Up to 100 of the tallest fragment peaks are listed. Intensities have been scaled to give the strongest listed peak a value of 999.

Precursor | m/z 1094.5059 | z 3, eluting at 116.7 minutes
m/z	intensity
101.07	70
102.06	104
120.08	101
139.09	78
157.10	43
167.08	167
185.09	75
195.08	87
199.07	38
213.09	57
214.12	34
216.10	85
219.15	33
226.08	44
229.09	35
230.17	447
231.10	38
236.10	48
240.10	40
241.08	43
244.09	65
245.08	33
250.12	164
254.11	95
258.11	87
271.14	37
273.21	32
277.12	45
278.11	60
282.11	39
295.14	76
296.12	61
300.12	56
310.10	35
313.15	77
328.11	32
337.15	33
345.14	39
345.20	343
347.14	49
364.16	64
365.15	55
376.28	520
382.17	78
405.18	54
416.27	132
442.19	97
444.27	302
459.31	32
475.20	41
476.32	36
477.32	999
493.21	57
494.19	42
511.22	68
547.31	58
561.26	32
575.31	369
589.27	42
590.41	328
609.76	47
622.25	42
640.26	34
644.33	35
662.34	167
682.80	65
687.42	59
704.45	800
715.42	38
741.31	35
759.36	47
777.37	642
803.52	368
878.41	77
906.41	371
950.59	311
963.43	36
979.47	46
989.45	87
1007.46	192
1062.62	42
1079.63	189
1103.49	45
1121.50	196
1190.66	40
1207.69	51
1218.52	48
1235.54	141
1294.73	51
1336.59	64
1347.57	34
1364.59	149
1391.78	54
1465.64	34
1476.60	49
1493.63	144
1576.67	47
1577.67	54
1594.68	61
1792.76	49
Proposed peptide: (tmt)-DVMSDETNNEETES(ph)PSQEFVNITK(tmt)
Match confidence: 98%
Molecular formula: C128[13C]8H216N31[15N]2O56PS; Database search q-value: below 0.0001; Protein's organism: Mus musculus; Precursor neutral mass: 3280.496 Da; Residues whose order the peaks leave open: E13-S14
Ion assignments:
- y2+, 477.32
- y4+, 704.45
- b5+, 777.37
- y1+, 376.28
- tag ion, 230.17
- b6+, 906.41
- b3+, 575.31
- y5+, 803.52
- b1+, 345.20
- y3+, 590.41
- y6+, 950.59
- b2+, 444.27
- b8+, 1121.50
- b7+, 1007.46
- y7+, 1079.63
- internal PS-H2O, 167.08
- b4+, 662.34
- b10+, 1364.59
- b11+, 1493.63
- b9+, 1235.54
- a2+, 416.27
- Imm-E, 102.06
- Imm-F, 120.08
- internal PSQE, 442.19
- b7-H2O+, 989.45
- internal QE, 258.11
- internal TN, 216.10
- internal PSQ, 313.15
- a6+, 878.41
- internal PSQ-H2O, 295.14
- internal PS, 185.09
- Imm-Q, 101.07
- internal NE, 244.09
- a10+, 1336.59
- b12+, 1594.68
- y4-NH3+, 687.42
- a3+, 547.31
- internal ET-H2O, 213.09
- internal QEF, 405.18
- y10+, 1391.78
- b12-H2O+ 13C, 1577.67
- y8+, 1207.69
- y9+, 1294.73
- b11-NH3+, 1476.60
- b14-H3PO4+, 1792.76
- b9-NH3+, 1218.52
- b12-H2O+, 1576.67
- b5-H2O+, 759.36
- a7+, 979.47
- b8-H2O+, 1103.49
- internal EF, 277.12
- internal NE-H2O, 226.08
- internal PS-CO, 157.10
- y7-NH3+, 1062.62
- internal PSQEF, 589.27
- internal QE-H2O, 240.10
- y8-NH3+, 1190.66
- internal ETN, 345.14
- internal ET, 231.10
- b4-H2O+, 644.33
- internal NN, 229.09
- a11+, 1465.64
- internal VN, 214.12
- b10-NH3+, 1347.57
- internal DE, 245.08
- y2-H2O+, 459.31

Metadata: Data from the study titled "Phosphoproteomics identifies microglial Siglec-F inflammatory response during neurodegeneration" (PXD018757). In terms of species, the sample is from Mus musculus. The sample: method: TMT labelled, phosphopeptide enrichment, LC-MS/MS. Digestion: trypsin. Peptides were fragmented with HCD.